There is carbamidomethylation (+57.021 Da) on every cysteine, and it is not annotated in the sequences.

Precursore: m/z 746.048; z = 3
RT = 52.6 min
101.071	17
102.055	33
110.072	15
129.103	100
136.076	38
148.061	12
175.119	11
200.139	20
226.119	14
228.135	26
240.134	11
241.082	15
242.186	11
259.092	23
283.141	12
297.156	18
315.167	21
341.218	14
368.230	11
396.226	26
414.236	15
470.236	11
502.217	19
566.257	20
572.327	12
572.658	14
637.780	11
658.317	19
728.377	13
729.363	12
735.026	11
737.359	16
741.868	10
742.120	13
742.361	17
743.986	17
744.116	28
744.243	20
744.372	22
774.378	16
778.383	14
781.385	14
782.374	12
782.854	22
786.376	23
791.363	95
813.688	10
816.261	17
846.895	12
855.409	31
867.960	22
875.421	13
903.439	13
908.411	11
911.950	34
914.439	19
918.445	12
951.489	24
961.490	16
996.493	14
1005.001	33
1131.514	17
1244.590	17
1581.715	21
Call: GGLSVIKPPTDEQQQRPQEE (secure, 99%)
Cleavages seen: 10 of 19
Precursor neutral mass: 2235.122 Da
Cleavage: one end was not made by the enzyme
Fragment matches: 101.07 is imm Q; 102.06 is imm E; 148.06 is y1; 200.14 is a3; 226.12 is int PQ; 228.14 is b3; 242.19 is int IK; 259.09 is y2-H2O; 297.16 is b4-H2O; 315.17 is b4; 396.23 is b5-H2O; 414.24 is b5; 502.22 is y4; 658.32 is y5; 782.85 is y13-NH3 2+; 786.38 is y6; 791.36 is y13 2+; 846.90 is y14-NH3 2+; 855.41 is y14 2+; 867.96 is b16 2+; 903.44 is y15-NH3 2+; 911.95 is y15 2+; 914.44 is y7; 961.49 is y16 2+; 996.49 is y17-NH3 2+; 1005.00 is y17 2+; 1581.72 is y13

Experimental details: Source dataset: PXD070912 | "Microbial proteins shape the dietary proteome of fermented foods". Sample details: material: tempeh; extract: SDS lysate, S-Trap tryptic peptides. Peptides were produced with trypsin as the protease. Recorded with HCD fragmentation (instrument: Orbitrap Exploris 480).